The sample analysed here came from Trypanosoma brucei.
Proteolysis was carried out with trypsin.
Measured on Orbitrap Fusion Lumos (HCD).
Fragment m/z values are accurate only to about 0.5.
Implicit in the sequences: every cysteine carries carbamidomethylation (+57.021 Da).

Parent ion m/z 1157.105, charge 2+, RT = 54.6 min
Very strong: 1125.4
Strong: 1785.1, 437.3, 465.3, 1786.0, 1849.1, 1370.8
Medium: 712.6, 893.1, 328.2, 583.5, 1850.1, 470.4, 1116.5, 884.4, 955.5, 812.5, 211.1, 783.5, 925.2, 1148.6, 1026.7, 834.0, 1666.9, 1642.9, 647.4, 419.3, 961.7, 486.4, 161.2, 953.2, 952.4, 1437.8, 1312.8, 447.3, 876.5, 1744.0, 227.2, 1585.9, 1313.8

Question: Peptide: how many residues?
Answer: Residue count: 23.

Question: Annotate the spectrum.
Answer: 328.2 is b3, 486.4 is y4, 712.6 is y6, 783.5 is y7, 884.4 is y8, 955.5 is y9, 1026.7 is y10, 1125.4 is y11, 1370.8 is y14, 1585.9 is y16, 1642.9 is y17, 1744.0 is y18

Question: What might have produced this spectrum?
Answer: DVLLETGSQGGMVAATAPEPTLR, probability 0.99

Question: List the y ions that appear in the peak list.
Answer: y4, y6, y7, y8, y9, y10, y11, y14, y16, y17 and y18.

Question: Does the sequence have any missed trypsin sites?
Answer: No, none.

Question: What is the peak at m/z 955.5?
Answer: The peak at m/z 955.5 belongs to y9, i.e. the last 9 residues (ATAPEPTLR), charge 1+.

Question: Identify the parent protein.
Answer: Uncharacterized protein (Tb03.25B21.30, Q57XK5), residues 266 to 288.